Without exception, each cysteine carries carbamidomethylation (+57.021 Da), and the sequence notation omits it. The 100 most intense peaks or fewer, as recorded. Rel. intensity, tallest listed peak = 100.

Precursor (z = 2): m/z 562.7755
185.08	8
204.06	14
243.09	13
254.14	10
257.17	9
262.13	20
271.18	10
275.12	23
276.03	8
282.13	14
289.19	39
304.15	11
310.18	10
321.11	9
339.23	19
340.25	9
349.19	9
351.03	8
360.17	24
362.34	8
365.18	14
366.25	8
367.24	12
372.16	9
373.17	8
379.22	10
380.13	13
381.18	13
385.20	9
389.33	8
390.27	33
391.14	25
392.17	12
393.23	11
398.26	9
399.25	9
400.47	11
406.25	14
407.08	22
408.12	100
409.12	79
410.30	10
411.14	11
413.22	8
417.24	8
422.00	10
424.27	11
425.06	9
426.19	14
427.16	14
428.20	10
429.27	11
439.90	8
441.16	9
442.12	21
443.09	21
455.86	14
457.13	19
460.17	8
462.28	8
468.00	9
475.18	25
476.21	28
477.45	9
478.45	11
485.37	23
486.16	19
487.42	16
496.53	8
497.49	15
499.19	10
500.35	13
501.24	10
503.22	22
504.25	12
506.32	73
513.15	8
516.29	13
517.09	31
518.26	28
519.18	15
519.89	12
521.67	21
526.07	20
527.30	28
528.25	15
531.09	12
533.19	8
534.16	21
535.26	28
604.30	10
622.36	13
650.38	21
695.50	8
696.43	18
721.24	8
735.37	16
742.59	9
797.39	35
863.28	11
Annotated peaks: 262.13 -> y2 | 310.18 -> b3-H2O | 372.16 -> y3-H2O | 390.27 -> y3 | 475.18 -> b4 | 503.22 -> y4 | 506.32 -> y8++ | 650.38 -> y5 | 735.37 -> b6 | 797.39 -> y6
Candidate sequences:
1) [Acetyl]-ATLM[Oxidation]M[Oxidation]LQSR [99%]
Theoretical neutral mass: 1123.5366 Da
Mass error: -0.1 ppm
Protein match: Amidinotransferase (TCDM_02841, V5B5E2)
Protein's organism: Trypanosoma cruzi
Neutral mass: 1123.536 Da
Residues whose order the peaks leave open: T2-L3, S8-R9

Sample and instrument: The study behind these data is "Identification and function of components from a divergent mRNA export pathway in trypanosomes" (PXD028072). The sample was sourced from Trypanosoma cruzi Dm28c. The sample: strain: Dm28c; treatment: pull-down bait TceIF4AIII. Protease for the digest: trypsin. Analysis was carried out on LTQ Orbitrap XL ETD. Fragments were measured at unit resolution, so match them within 0.5 m/z.